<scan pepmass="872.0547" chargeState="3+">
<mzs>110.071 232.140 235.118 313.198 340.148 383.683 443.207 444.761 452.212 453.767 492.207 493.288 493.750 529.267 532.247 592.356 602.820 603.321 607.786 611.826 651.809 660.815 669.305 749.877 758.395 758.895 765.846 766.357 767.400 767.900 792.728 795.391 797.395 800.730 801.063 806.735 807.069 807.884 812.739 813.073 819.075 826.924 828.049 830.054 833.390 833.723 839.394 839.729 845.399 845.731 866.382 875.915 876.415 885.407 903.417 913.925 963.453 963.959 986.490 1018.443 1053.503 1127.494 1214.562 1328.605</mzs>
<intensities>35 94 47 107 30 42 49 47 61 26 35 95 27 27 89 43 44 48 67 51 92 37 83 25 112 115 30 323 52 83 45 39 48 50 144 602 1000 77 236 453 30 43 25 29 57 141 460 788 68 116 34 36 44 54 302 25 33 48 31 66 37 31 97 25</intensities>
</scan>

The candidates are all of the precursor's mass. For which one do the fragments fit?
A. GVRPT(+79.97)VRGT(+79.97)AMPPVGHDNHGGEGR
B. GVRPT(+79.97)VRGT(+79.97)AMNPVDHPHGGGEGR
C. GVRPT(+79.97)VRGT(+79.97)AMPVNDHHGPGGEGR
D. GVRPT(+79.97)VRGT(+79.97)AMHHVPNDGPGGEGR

GVRPT(+79.97)VRGT(+79.97)AMNPVDHPHGGGEGR, listed as B.

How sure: confident
Peak identities:
839.729 → precursor-H3PO4(3+) M+1
839.394 → precursor-H3PO4(3+)
766.357 → y8
903.417 → y9
313.198 → b3
1214.562 → y12
493.288 → b5-H3PO4
232.140 → y2
651.809 → b12-H3PO4(2+)
532.247 → y6
669.305 → y7
607.786 → y12(2+)
1018.443 → y10
452.212 → y9(2+)
885.407 → y9-H2O
443.207 → y9-H2O(2+)
963.959 → y19-H3PO4(2+) M+1
876.415 → b16-H3PO4(2+) M+1
592.356 → b6-H3PO4
383.683 → y8(2+)
875.915 → b16-H3PO4(2+)
110.071 → immonium H
866.382 → precursor-NH3(3+)
963.453 → y19-H3PO4(2+)
986.490 → b9-H3PO4
1127.494 → b21(2+)
765.846 → y15(2+)
493.750 → b9-H3PO4(2+)
529.267 → b10-H3PO4(2+)
913.925 → y18-H3PO4(2+)
749.877 → b14-H3PO4(2+)
1328.605 → y13